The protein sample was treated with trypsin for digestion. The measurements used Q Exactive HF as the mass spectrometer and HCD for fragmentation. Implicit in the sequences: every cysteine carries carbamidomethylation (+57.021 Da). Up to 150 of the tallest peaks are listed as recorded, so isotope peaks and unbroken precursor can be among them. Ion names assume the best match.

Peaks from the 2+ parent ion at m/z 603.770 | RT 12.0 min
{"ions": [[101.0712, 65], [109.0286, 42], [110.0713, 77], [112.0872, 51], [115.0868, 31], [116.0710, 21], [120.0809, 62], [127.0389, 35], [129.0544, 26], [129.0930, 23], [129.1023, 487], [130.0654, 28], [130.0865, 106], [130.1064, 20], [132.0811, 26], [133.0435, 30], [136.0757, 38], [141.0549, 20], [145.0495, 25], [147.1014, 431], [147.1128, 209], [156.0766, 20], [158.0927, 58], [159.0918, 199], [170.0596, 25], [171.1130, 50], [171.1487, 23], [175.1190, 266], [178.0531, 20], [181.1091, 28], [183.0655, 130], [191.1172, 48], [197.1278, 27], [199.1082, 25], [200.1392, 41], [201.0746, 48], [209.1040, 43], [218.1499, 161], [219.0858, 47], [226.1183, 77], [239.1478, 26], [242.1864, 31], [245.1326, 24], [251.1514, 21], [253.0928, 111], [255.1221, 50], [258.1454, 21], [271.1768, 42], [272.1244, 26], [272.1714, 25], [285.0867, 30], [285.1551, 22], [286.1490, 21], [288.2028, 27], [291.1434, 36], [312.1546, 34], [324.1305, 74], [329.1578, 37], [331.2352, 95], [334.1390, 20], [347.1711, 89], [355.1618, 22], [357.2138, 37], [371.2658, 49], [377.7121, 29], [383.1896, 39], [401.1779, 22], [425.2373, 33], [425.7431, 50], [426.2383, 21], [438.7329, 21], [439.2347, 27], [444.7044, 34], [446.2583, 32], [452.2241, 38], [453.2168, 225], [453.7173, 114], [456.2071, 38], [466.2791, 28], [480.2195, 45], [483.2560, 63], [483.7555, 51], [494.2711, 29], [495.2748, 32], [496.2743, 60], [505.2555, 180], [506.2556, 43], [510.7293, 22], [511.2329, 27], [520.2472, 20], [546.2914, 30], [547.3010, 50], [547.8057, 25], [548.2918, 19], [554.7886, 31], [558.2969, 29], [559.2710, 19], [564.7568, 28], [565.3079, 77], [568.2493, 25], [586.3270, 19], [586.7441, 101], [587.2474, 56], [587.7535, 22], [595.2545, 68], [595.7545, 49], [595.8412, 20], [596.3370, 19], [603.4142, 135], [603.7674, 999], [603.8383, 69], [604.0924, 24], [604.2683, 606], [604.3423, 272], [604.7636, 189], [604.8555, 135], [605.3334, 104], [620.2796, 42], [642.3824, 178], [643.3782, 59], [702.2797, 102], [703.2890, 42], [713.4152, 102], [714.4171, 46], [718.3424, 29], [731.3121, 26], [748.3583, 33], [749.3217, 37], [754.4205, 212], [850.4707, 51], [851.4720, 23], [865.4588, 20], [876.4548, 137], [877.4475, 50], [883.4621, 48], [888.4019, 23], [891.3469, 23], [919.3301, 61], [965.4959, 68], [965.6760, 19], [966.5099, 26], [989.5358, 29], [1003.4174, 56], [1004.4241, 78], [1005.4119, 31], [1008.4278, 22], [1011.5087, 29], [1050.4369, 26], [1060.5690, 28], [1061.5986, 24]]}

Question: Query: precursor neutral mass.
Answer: Evaluating 2 × (m/z − 1.00728) gives 1205.525 Da.

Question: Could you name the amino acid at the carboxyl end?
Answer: Arginine, symbol R.

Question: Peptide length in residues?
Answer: 9 residues long.

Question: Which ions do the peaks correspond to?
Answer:
| m/z | ion |
|---|---|
| 112.0872 | immonium R-NH3 |
| 133.0435 | immonium C(cam) |
| 158.0927 | y1-NH3 |
| 159.0918 | immonium W |
| 175.1190 | y1 |
| 271.1768 | y2-NH3 |
| 288.2028 | y2 |
| 401.1779 | internal-DRE |
| 444.7044 | y7-NH3²⁺ |
| 453.2168 | y7²⁺ |
| 453.7173 | y7²⁺ iso1 |
| 505.2555 | y4 |
| 506.2556 | y4 iso1 |
| 510.7293 | y8²⁺ |
| 511.2329 | y8²⁺ iso1 |
| 595.2545 | precursor-NH3²⁺ |
| 595.7545 | precursor-NH3²⁺ iso1 |
| 603.7674 | precursor²⁺ |
| 604.2683 | precursor²⁺ iso1 |
| 620.2796 | y5 |
| 702.2797 | b5 |
| 703.2890 | b5 iso1 |
| 731.3121 | y6-H2O |
| 749.3217 | y6 |
| 888.4019 | y7-NH3 |
| 919.3301 | b7 |
| 1003.4174 | y8-NH3 |

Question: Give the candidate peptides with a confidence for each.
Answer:
#1 WDREDGCLR (prob. 0.99)
Likely interfering peptide: LKDHAPVDIAK, charge 2, m/z 603.85; its peaks: y1 147.1128, y2 218.1499, b2 242.1864, y3 331.2352, b3 357.2138, y4 446.2583, b4 494.2711, b5 565.3079, y6 642.3824, y7 713.4152, y8 850.4707, b8 876.4548, b9 989.5358, b10 1060.5690